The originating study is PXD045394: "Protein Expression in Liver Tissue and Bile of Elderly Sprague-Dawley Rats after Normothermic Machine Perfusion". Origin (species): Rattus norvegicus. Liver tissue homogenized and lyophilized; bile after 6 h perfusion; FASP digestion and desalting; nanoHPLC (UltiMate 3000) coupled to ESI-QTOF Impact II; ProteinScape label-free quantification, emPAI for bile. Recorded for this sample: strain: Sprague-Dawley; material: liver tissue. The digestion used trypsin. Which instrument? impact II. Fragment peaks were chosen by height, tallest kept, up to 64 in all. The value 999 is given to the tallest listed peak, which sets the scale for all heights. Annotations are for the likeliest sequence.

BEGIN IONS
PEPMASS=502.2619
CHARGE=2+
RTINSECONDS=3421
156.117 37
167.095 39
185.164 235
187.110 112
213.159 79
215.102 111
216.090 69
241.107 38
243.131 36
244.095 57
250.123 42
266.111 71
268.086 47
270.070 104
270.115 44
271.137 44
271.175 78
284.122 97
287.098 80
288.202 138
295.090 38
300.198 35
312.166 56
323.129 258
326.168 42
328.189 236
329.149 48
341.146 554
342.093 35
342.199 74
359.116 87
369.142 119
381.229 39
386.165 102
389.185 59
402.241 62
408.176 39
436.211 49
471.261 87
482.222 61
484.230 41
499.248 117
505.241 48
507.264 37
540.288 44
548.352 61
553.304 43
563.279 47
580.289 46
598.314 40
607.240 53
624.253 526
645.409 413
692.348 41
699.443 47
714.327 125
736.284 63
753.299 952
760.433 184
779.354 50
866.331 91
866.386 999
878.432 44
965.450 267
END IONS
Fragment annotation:
288.202	y2
548.352	y4
645.409	y5
760.433	y6
244.095	b2
359.116	b3
271.175	y2-17
342.093	b3-17
Proposed sequence: DQDPFLLR, 50%